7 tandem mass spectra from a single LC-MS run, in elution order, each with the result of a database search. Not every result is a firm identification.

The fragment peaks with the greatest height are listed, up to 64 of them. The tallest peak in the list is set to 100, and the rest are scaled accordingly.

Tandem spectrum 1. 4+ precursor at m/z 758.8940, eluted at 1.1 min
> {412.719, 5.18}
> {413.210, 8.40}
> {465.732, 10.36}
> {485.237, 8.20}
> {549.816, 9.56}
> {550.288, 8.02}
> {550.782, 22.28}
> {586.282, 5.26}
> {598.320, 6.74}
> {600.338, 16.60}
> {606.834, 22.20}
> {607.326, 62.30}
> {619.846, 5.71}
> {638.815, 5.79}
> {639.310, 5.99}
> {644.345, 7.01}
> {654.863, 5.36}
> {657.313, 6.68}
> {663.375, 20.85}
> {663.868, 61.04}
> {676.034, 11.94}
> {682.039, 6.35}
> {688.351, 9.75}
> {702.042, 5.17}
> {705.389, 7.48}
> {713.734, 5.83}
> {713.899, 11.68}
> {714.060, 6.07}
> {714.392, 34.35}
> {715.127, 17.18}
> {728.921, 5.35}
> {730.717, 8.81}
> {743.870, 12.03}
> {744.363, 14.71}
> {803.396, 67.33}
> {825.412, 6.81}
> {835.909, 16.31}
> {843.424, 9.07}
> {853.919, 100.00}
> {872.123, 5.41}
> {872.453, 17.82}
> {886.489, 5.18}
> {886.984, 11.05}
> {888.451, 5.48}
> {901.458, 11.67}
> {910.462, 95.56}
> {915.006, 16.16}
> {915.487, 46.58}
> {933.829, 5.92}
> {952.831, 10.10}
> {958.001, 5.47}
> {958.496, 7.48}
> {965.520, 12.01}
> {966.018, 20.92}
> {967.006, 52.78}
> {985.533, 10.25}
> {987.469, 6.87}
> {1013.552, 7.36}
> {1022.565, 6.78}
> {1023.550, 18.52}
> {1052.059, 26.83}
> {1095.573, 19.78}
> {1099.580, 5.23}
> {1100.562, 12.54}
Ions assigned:
ion	m/z
b6	586.282
y11 2+	638.815
b7-H2O	639.310
b7	657.313
y12 2+	688.351
y20 3+	730.717
y13-H2O 2+	743.870
b8	744.363
y14 2+	803.396
b9-H2O	825.412
b9	843.424
y15 2+	853.919
y16-H2O 2+	901.458
y16 2+	910.462
y17-H2O 2+	958.001
y17-NH3 2+	958.496
y17 2+	967.006
b11	987.469
y18 2+	1023.550
y19 2+	1052.059
y20 2+	1095.573
b12	1100.562
Putative peptide: SALQ[Deamidated]NAASVSGLLLTTEVMICDIPEKEAK, 0.50; else SALQN[Deamidated]AASVSGLLLTTEVMICDIPEKEAK, 0.35
Neutral mass: 3031.547 Da

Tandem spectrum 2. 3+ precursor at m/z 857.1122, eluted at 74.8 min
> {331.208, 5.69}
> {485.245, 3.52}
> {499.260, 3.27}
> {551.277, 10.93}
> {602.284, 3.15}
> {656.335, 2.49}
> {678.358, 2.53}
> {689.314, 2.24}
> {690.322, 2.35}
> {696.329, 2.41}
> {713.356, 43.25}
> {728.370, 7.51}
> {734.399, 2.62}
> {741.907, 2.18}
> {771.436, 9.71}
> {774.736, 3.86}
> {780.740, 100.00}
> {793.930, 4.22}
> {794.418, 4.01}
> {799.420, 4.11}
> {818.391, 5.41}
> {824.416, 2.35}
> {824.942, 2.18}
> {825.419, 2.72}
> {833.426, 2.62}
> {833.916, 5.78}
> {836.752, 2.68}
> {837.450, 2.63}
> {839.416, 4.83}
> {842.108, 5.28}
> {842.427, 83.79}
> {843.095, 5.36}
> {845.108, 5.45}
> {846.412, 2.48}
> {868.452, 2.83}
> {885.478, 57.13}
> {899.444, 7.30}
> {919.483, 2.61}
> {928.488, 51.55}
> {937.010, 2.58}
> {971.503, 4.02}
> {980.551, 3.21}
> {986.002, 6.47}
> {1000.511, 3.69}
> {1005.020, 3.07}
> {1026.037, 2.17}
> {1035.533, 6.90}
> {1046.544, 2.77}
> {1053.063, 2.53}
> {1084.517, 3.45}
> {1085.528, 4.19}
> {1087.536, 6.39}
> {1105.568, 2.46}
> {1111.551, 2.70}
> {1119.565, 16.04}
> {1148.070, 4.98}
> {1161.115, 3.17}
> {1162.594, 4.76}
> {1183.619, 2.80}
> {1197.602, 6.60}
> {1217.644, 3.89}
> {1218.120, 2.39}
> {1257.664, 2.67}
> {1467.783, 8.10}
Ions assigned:
ion	m/z
y3	331.208
int NRVD	485.245
b4	499.260
b9 2+	551.277
b6-NH3	696.329
b6	713.356
y14 2+	734.399
y7	771.436
y21 3+	780.740
b15-H2O 2+	833.426
b15-NH3 2+	833.916
b15 2+	842.427
y8-NH3	868.452
y8	885.478
b16 2+	899.444
y17-H2O 2+	919.483
y17 2+	928.488
y18 2+	986.002
y9	1000.511
y19 2+	1035.533
b9-NH3	1084.517
b9-NH3 isotope	1085.528
y10	1087.536
b20 2+	1119.565
b21 2+	1148.070
b22 2+	1197.602
y14	1467.783
Putative peptide: VENRVDMTRPLGLSDNPLTEGVR at M+1, 0.99
Molecular formula: C107H182N34O37S
Bond coverage: 12 of 22
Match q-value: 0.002
Neutral mass: 2568.315 Da (M+1 peak)

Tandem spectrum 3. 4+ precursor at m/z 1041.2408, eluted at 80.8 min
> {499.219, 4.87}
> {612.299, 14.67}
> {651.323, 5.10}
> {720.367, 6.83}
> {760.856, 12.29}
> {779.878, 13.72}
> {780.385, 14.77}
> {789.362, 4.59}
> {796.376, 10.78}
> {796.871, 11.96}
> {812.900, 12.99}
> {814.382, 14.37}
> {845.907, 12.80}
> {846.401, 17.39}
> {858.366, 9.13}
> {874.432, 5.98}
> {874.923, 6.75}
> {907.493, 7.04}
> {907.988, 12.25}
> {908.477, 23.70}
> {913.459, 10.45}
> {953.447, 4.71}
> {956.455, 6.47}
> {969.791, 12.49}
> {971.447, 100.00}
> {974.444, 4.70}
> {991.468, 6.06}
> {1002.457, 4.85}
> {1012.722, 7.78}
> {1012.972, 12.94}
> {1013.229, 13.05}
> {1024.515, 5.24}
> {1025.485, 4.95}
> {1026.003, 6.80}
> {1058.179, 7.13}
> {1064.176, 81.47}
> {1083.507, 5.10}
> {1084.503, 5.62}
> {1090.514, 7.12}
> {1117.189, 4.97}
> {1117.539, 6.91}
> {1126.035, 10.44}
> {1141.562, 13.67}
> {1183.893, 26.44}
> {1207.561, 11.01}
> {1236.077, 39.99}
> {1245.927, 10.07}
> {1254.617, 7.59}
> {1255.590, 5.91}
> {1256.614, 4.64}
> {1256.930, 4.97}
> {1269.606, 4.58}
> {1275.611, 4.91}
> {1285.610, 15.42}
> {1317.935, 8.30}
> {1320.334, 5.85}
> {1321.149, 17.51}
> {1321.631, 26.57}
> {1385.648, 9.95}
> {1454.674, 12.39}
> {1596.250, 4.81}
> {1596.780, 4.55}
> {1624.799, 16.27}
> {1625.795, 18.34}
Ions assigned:
ion	m/z
int PSEGQ	499.219
b6	612.299
y5	651.323
b14 2+	760.856
b15 2+	796.376
b15 2+ isotope	796.871
y14 2+	812.900
y6	814.382
b16 2+	845.907
b24 3+	846.401
b17 2+	874.432
y7	913.459
b9-H2O	953.447
y26 3+	969.791
b9	971.447
b28 3+	974.444
b19 2+	991.468
y37 4+	1012.722
y37 4+ isotope	1012.972
y37 4+ 2nd isotope	1013.229
y8-NH3	1025.485
y18 2+	1026.003
y29 3+	1064.176
b31 3+	1083.507
y19 2+	1090.514
y20-NH3 2+	1117.539
y20 2+	1126.035
y9	1141.562
y32 3+	1183.893
y21 2+	1207.561
y22 2+	1236.077
b12	1254.617
y23 2+	1285.610
y24 2+	1321.149
y25 2+	1385.648
y14	1624.799
y14 isotope	1625.795
Putative peptide: IPSEGQPFDPSVHEAVGYAESTTHPEGTVVEVYQQGYR at M+1, 0.90
Molecular formula: C184H270N48O63
Bond coverage: 18 of 37
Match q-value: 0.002
Neutral mass: 4160.934 Da (M+1 peak)

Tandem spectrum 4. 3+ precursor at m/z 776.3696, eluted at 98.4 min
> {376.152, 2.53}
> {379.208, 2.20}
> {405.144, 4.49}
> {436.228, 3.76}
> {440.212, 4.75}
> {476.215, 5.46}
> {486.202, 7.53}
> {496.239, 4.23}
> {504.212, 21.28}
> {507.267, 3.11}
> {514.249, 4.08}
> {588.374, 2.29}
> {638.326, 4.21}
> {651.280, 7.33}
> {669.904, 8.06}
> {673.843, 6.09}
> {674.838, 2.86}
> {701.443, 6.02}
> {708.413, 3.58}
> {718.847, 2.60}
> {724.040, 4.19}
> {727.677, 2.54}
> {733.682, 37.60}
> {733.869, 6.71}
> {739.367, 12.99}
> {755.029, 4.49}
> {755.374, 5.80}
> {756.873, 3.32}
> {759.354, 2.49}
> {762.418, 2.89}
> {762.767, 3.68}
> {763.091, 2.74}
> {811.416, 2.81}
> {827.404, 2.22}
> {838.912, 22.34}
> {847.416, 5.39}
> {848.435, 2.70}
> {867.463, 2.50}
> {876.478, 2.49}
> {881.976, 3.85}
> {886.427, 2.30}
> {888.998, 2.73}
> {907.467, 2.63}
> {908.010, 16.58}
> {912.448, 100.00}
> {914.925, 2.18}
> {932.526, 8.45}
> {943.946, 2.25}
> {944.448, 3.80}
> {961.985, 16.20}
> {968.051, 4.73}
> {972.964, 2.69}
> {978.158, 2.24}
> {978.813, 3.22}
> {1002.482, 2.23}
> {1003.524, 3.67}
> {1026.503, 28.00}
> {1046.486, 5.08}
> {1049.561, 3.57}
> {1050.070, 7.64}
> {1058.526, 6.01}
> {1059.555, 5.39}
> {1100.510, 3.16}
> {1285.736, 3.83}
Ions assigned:
ion	m/z
int M[Oxidation]EV	376.152
b4	405.144
b5-CH4SO	440.212
a5	476.215
b5-H2O	486.202
b5	504.212
y11 2+	638.326
b6	651.280
y12 2+	673.843
y19 3+	733.682
y13 2+	739.367
y15 2+	838.912
y16 2+	912.448
y17 2+	961.985
y18 2+	1026.503
Putative peptide: GAM[Oxidation]EVFQAMAMQLEQ[Deamidated]GGLSRR, 0.55; else GAM[Oxidation]EVFQAMAMQ[Deamidated]LEQGGLSRR, 0.25
Neutral mass: 2326.087 Da

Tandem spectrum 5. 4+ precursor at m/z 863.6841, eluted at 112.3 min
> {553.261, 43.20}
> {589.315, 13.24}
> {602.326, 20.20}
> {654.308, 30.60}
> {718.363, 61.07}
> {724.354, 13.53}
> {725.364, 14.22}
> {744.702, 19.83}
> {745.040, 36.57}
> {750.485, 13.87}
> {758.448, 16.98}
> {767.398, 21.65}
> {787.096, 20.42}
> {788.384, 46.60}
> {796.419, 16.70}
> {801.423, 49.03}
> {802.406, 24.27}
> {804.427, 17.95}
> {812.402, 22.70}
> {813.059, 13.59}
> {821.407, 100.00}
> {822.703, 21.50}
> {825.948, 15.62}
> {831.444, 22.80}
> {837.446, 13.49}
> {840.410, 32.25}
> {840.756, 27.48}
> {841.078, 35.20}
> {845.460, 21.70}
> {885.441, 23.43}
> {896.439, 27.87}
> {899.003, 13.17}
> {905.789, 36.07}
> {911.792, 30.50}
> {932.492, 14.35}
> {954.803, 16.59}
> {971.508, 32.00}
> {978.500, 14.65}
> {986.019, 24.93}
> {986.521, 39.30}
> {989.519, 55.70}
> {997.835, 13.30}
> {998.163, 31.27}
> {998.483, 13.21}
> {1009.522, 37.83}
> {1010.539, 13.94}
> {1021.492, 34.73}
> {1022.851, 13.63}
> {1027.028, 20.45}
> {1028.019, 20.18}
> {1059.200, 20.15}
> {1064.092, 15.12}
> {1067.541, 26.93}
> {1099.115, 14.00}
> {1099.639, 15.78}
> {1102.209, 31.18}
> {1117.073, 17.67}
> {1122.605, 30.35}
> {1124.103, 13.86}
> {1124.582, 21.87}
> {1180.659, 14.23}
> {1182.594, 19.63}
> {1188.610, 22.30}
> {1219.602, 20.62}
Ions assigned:
ion	m/z
y5	589.315
y6	718.363
b19 3+	744.702
b19 3+ isotope	745.040
b20 3+	788.384
b21 3+	821.407
y7	831.444
b22 3+	840.410
b24 3+	911.792
y8	932.492
b25 3+	954.803
y9-H2O	971.508
y9	989.519
b26 3+	997.835
b26 3+ isotope	998.163
b27 3+	1021.492
b28 3+	1059.200
b29 3+	1102.209
b10-NH3	1122.605
y11	1219.602
Putative peptide: AFKEIVEGKHDELPEQAFYMVGTIEEALEK at M+1, 0.90
Molecular formula: C156H240N36O50S
Bond coverage: 11 of 29
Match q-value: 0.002
Neutral mass: 3450.707 Da (M+1 peak)

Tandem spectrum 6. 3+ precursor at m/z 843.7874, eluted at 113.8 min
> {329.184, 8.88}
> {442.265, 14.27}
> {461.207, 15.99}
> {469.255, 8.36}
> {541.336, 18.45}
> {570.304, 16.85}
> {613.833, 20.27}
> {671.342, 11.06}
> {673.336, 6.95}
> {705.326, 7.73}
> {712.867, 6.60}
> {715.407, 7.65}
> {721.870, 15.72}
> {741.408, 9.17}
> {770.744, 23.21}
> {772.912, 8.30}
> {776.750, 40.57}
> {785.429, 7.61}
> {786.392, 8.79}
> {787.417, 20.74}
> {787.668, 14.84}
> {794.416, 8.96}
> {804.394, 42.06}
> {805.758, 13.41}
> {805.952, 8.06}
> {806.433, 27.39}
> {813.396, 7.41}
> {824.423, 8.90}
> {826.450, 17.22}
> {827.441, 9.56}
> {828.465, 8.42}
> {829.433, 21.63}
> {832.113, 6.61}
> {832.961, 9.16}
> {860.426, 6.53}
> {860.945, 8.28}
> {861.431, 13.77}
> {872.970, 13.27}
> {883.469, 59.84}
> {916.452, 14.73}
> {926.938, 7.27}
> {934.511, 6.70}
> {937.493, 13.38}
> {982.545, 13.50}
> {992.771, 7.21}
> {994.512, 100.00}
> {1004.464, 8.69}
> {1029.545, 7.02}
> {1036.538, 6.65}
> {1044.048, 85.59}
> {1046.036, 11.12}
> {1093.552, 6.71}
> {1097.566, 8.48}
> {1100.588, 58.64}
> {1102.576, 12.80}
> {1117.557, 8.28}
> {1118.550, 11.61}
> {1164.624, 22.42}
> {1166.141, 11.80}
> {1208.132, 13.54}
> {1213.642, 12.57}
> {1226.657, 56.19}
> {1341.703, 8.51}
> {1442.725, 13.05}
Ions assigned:
ion	m/z
b3	329.184
b4	442.265
int ESLM	461.207
b5	541.336
y13 2+	772.912
y20 3+	776.750
y21 3+	805.758
y15 2+	872.970
y16 2+	937.493
y17 2+	994.512
y8	1029.545
y18 2+	1044.048
b10-H2O	1097.566
y19 2+	1100.588
y20 2+	1164.624
y21 2+	1208.132
Putative peptide: ISQLVNESLMLVTAPFSSHWLR at M+1, 0.90
Molecular formula: C115H182N30O32S
Bond coverage: 9 of 21
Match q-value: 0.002
Neutral mass: 2528.340 Da (M+1 peak)

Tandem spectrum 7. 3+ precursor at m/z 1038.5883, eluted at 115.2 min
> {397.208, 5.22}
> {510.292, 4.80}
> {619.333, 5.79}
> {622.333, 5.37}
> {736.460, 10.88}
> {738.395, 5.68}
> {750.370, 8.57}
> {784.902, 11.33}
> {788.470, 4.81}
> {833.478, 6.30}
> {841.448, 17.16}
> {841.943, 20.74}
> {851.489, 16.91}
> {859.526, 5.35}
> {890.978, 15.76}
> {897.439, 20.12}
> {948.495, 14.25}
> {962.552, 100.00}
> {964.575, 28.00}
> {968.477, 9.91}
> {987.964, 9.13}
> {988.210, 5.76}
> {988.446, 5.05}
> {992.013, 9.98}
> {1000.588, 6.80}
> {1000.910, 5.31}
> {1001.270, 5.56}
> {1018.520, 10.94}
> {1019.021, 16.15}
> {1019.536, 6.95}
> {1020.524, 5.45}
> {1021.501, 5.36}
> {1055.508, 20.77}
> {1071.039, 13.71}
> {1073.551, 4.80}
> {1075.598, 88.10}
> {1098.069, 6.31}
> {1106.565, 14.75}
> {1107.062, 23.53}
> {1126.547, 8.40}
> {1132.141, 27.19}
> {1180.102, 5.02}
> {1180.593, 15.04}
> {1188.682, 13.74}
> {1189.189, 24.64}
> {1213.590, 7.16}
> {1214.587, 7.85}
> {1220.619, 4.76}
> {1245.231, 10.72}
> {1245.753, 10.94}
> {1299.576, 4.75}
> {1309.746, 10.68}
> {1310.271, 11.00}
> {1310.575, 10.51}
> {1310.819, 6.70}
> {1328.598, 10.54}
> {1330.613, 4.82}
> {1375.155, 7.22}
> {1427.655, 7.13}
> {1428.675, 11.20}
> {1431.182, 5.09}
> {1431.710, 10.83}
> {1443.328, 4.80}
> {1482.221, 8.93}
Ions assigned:
ion	m/z
int PGLE	397.208
int PGLEI	510.292
b8-H2O	833.478
b8	851.489
y8	859.526
y26 3+	962.552
b9	964.575
y19 2+	1075.598
y20 2+	1132.141
y21 2+	1188.682
y21 2+ isotope	1189.189
y22 2+	1245.231
y23 2+	1309.746
y26 2+	1443.328
Putative peptide: N[Deamidated]IPGLEILLPHQ[Deamidated]VNPYDLLIADKVLVSK, 0.70; else N[Deamidated]IPGLEILLPHQVN[Deamidated]PYDLLIADKVLVSK, 0.20
Neutral mass: 3112.743 Da

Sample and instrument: Sample details: organism: acid mine drainage microbial community; material: biofilm; time: time point 0; setting: laboratory bioreactor, 40 °C, aerobic. enzyme=trypsin. The fragmentation method was CID, and the measurements were made on LTQ Orbitrap Velos.